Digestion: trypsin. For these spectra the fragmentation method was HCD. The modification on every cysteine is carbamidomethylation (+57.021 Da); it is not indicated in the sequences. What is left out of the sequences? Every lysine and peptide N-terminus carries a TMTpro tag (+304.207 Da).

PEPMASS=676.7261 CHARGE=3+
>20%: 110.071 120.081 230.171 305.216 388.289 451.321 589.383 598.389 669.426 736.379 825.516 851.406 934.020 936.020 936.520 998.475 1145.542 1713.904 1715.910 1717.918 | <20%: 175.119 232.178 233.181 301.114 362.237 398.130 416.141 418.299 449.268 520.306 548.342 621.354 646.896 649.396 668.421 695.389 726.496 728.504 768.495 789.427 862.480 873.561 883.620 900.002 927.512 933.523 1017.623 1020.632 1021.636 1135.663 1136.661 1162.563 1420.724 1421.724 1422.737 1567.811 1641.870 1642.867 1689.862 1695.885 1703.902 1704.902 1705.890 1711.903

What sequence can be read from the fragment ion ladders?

Taking the precursor at m/z 676.7261 with its charge of 3+, we get a neutral mass of 2027.156 Da.

b ions, from the N-terminus, starting at a proton (1.007):
b1 362.237: +361.230 = G with the terminal +304.21
b2 449.268: +87.031 = S
b3 520.306: +71.038 = A
b4 621.354: +101.048 = T
b5 736.379: +115.025 = D
b6 851.406: +115.027 = D
b7 998.475: +147.069 = F
b8 1145.542: +147.067 = F
Delta mass, final b ion to full peptide (MH+ minus water): 864.61 = possibly K(+304.21) + K(+304.21)

These singly charged ions give only part of the sequence: GSATDDFF<864.61>.

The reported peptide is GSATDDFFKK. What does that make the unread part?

Gap 864.61 -> K[TMTpro]K[TMTpro] (864.604)
Calculated mass 2027.151 Da; observed 2027.156 Da.

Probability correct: 99%
Annotated peaks: y1 451.32, y2 883.62, y4 2+ 589.38, y5 2+ 646.90, b1 362.24, b2 449.27, b3 520.31, b4 621.35, b5 736.38, b6 851.41, b7 998.48, b8 1145.54, b9 2+ 789.43, Imm-F 120.08, intact tag 305.22